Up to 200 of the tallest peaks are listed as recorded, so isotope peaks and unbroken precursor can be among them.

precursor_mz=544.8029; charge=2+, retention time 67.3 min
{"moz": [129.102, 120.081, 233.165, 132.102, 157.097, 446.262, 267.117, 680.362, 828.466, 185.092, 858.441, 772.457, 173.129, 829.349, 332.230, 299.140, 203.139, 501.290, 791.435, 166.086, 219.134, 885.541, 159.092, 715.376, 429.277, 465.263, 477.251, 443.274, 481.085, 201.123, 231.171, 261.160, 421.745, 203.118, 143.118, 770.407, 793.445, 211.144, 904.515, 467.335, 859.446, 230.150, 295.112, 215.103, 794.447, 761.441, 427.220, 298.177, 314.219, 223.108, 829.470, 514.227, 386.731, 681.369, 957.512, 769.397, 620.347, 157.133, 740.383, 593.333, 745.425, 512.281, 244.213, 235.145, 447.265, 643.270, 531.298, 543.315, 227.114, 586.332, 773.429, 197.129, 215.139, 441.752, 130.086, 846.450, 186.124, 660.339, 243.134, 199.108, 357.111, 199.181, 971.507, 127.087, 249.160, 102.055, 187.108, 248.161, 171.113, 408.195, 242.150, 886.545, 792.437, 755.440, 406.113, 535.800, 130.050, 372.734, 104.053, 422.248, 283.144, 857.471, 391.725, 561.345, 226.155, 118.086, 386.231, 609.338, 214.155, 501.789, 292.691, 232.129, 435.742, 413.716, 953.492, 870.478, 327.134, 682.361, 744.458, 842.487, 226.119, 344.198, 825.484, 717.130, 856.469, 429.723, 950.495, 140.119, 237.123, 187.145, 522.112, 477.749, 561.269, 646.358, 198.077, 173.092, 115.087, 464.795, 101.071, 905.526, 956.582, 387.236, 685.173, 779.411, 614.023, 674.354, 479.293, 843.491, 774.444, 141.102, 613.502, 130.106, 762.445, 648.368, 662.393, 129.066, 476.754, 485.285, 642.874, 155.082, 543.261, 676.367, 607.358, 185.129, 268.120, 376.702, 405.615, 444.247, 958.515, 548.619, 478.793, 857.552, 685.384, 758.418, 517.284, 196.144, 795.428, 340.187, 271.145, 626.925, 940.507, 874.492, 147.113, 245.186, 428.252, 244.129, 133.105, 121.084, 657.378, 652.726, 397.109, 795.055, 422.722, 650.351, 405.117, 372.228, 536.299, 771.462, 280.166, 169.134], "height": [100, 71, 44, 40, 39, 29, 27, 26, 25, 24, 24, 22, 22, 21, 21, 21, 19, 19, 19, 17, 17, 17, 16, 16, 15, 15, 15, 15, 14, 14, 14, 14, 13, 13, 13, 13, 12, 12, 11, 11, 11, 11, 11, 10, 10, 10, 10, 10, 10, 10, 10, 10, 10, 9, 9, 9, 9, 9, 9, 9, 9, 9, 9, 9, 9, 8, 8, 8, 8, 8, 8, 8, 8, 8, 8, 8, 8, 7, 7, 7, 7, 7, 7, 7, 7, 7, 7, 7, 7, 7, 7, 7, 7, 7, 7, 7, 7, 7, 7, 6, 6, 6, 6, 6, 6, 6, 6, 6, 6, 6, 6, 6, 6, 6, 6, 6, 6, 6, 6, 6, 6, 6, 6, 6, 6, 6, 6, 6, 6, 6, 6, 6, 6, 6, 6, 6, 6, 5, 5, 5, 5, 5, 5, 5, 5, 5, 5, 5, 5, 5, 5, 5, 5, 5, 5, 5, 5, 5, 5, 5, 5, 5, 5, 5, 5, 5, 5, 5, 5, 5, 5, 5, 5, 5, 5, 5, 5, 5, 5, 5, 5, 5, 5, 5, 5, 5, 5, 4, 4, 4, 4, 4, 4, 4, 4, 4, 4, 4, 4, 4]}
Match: SPLETKMAVL [secure, 99%]
Modifications: none; Molecular formula: C48H85N11O15S; Monoisotopic mass: 1087.5947 Da; Matched intensity: 17%; Bonds covered: 7 of 9; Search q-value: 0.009; Protein: DNA-dependent protein kinase catalytic subunit (PRKDC, P78527); Position in protein: 1637-1646; Observed mass: 1087.591 Da; Order not shown by the fragments: K6-A8
Fragment annotation: immonium E 102.055, immonium M 104.053, y1 132.102, y1+i 133.105, a2 157.097, b2 185.092, y2 231.171, b3-H2O 280.166, b3 298.177, b4 427.220, b8^2 429.723, y8-NH3^2 444.247, y9^2 501.290, y9^2+i 501.789, precursor-H2O^2 535.800, precursor-H2O^2+i 536.299, y5 561.345, y6 662.393, b7-H2O 769.397, y7-H2O 773.429, y7 791.435, y7+i 792.437, b8 858.441, b8+i 859.446, y8 904.515, b9 957.512, b9+i 958.515

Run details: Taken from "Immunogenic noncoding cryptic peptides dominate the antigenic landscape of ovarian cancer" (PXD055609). The material is from Homo sapiens. The study asks whether HLA class I presents immunogenic cryptic peptides from noncoding genomic regions in ovarian cancer. HLA-I immunopeptidomics combined with RNA sequencing was applied to five metastatic ovarian tumors, and prioritized cryptic peptides were tested for stimulation of autologous CD8+ T cells. Was there a digestion step? No, the peptides were measured without protease treatment. Fragmentation: HCD; instrument: Orbitrap Eclipse.